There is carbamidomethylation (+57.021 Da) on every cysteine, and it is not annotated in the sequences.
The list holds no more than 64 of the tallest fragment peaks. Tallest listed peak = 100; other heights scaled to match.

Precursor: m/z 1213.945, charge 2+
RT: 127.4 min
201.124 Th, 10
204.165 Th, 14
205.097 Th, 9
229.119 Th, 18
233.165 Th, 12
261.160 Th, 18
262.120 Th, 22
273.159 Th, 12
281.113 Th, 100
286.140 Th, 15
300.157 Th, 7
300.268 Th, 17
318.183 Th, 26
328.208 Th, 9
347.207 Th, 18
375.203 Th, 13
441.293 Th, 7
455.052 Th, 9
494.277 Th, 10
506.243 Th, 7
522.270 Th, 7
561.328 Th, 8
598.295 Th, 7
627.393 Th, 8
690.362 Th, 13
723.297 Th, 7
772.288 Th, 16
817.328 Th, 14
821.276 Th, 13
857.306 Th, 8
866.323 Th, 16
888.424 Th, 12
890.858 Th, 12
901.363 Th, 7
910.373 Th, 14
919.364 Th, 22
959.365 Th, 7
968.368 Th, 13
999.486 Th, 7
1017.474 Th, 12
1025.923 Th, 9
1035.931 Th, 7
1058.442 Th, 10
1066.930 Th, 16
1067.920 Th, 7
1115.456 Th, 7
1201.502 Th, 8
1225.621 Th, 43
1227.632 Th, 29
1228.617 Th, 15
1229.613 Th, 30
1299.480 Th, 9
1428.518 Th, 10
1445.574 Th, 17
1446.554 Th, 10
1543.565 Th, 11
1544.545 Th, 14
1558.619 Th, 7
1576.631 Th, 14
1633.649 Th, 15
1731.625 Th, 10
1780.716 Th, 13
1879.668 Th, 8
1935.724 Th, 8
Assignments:
201.124 → a2
229.119 → b2
262.120 → GFG internal
281.113 → y2
300.157 → b3
318.183 → FGL internal
375.203 → GFGL internal
561.328 → b5
598.295 → y5
690.362 → b6
772.288 → b13-H3PO4^2
821.276 → b13^2
866.323 → b15-H3PO4^2
888.424 → b8-H3PO4
901.363 → y8
968.368 → b17-H3PO4^2
1017.474 → b9-H3PO4
1115.456 → b9
1299.480 → b11-H3PO4
1428.518 → b12-H3PO4
1543.565 → b13-H3PO4
1731.625 → b15-H3PO4
1935.724 → b17-H3PO4
Peptide call: VEAK(+4)EES(ph)EES(ph)DEDMGFGLFD (confident)
Modifications: a SILAC label on K4, phosphorylation on S7 and phosphorylation on S10 | Monoisotopic mass: 2425.8736 Da | Explained intensity: 41% | Backbone bonds with an ion: 9 of 19 | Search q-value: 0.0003 | Measured neutral mass: 2425.875 Da | Order not shown by the fragments: V1-E2, K4-E5, S7-E9, S10-E12, M14-G15, F16-L18, F19-D20

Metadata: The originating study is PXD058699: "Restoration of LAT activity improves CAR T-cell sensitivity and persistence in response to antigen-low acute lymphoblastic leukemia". The sample comes from Homo sapiens. Sample conditions: strain: Jurkat (CD22BBz CAR clone) co-incubated with NALM6; material: cells; time: 15 min co-incubation; extract: phosphopeptides (TiO2 and Fe-NTA enrichment); fraction: high pH fraction 5. Proteins were digested with trypsin. How were the spectra acquired? On Q Exactive HF-X, using HCD.